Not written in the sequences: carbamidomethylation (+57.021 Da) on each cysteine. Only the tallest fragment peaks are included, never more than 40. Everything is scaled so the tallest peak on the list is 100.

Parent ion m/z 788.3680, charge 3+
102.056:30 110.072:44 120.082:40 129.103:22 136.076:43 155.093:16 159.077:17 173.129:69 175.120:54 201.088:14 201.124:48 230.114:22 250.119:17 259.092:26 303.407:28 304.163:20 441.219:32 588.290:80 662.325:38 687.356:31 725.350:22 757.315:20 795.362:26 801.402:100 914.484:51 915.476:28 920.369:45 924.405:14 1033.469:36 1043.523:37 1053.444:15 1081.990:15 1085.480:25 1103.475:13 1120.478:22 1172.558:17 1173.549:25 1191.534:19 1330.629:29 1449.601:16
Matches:
- TVMAHGCYLSAEELNVFHER	99%
Modified residues: only the fixed ones | Molecular formula: C102H155N29O32S2 | Precursor mass error: -0.5 ppm | Share of listed intensity explained: 75% | Cleavages seen: 14 of 19 | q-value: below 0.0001 | Source protein: Guanine deaminase (GDA, Q9Y2T3) | Protein positions: 275-294 | Measured neutral mass: 2362.082 Da | Order taken from the database: T1-V2, M3-C7
What each peak is: imm(E) at 102.056 | imm(H) at 110.072 | imm(F) at 120.082 | imm(Y) at 136.076 | internal-SA at 159.077 | a2 at 173.129 | y1 at 175.120 | internal-AE at 201.088 | b2 at 201.124 | internal-EE at 259.092 | y2 at 304.163 | y3 at 441.219 | y4 at 588.290 | y5 at 687.356 | b7 at 757.315 | y6 at 801.402 | y7 at 914.484 | b8 at 920.369 | b9 at 1033.469 | y8 at 1043.523 | y18^2+ at 1081.990 | b10 at 1120.478 | y9 at 1172.558 | b11 at 1191.534 | y11 at 1330.629 | b13 at 1449.601

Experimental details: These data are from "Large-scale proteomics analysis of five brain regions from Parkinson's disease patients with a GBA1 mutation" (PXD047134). Source species: Homo sapiens. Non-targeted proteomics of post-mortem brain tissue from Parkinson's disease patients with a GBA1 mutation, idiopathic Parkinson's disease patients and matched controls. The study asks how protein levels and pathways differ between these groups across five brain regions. The sample: material: brain tissue; clinical group: idiopathic Parkinson's disease. Proteolysis was carried out with trypsin. Instrument and fragmentation method: Q Exactive HF, HCD.